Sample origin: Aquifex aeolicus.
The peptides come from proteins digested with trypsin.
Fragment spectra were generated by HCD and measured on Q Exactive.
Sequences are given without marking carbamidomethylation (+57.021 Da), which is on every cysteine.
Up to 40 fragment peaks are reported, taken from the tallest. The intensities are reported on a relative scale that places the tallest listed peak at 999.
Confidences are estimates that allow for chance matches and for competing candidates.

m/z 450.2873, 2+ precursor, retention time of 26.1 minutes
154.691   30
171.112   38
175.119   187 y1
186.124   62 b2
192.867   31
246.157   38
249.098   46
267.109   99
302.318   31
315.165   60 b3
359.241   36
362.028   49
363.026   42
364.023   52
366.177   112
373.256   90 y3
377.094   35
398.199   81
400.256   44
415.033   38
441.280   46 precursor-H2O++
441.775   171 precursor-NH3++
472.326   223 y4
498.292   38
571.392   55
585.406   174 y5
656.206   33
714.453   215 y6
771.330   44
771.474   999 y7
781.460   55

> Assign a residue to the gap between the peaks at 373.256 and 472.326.
For a gap of 99.070, the match is valine (V), with residue mass 99.068.

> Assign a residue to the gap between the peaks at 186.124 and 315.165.
The gap is 129.041, which matches glutamate (E), residue mass 129.043.

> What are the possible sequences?
KGEIVVVR
Reliability: very strong

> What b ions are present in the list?
b2 and b3.

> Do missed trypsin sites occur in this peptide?
missed=1; after K1.